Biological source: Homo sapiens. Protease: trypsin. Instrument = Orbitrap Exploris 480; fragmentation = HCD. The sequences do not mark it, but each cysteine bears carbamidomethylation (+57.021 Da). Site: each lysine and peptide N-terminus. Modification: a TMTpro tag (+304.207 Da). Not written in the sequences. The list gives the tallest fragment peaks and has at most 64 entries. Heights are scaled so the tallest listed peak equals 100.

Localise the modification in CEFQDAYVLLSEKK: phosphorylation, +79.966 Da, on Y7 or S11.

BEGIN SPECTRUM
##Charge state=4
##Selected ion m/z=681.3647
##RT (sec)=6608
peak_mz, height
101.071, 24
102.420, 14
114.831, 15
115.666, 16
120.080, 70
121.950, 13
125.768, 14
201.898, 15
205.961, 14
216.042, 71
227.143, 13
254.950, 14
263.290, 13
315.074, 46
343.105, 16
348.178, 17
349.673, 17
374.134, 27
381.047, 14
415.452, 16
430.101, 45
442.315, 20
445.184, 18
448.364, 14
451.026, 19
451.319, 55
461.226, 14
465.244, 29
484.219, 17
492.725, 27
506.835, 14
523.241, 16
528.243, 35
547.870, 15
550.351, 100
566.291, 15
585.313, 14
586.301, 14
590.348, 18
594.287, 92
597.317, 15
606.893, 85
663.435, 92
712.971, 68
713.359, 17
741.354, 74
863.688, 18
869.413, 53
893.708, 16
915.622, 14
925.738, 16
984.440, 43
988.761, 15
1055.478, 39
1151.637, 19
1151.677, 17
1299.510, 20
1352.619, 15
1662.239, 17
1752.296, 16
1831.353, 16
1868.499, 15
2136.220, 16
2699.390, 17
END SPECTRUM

For y4++ at 550.351, y5++ at 606.893 and y6++ at 663.435, Y7 gives a match and placement on S11 gives none. The answer is Y7, corresponding to CEFQDAY(+79.97)VLLSEKK.

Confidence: 99%
Peak assignments:
451.319  y1
442.315  y2++
506.835  y3++
550.351  y4++
606.893  y5++
663.435  y6++
712.971  y7++
465.244  b1
594.287  b2
741.354  b3
869.413  b4
984.440  b5
1055.478  b6
566.291  a2
713.359  a3
315.074  internal AY(+79.97)
343.105  internal Y(+79.97)V
430.101  internal DAY(+79.97)
101.071  Imm-Q
120.080  Imm-F
216.042  Imm-Y(ph)